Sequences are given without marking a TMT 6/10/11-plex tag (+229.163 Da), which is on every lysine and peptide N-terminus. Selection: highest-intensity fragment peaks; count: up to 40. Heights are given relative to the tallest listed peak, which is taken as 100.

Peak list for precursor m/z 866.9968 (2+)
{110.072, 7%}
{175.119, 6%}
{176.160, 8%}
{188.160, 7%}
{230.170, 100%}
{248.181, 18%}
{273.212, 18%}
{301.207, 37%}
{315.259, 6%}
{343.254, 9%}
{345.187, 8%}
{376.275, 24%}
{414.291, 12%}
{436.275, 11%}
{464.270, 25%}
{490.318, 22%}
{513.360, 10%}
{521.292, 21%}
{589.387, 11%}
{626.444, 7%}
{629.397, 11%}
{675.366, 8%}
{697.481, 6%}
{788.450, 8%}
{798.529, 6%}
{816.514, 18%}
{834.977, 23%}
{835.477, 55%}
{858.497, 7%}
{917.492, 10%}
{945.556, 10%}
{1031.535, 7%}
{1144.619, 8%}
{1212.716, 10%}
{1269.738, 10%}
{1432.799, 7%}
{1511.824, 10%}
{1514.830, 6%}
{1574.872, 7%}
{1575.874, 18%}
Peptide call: AYGPGLEGGLVNK, 0.99
PTMs: only the fixed ones | Formula: C73[13C]8H131N17[15N]2O22 | Precursor error: -7.8 ppm | Bonds covered: 10 of 12 | Protein: Filamin C (FLNC, A0A3Q2HZB0) | Position in protein: 1553-1565 | Protein's organism: Equus caballus | Neutral mass: 1731.979 Da | Order not shown by the fragments: P4-G5
Labelled peaks:
mz,ion
230.170,intact tag
301.207,b(1)
464.270,b(2)
376.275,y(1)
490.318,y(2)
521.292,b(3)
273.212,a(1)
816.514,y(6)
436.275,a(2)
589.387,y(3)
1212.716,y(10)
1269.738,y(11)
945.556,y(7)
917.492,b(7)
788.450,b(6)
675.366,b(5)
1144.619,b(10)
1432.799,y(12)
1031.535,b(9)
858.497,p-NH3++

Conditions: This sample is of Equus caballus origin. Experimental condition: strain: Warmblood; material: gluteus medius muscle; mixed groups: myofibrillar myopathy and control horses in one TMT10 set; extract: RIPA buffer protein extract, tryptic peptides. Protease used: trypsin. The mass spectrometer was Q Exactive HF.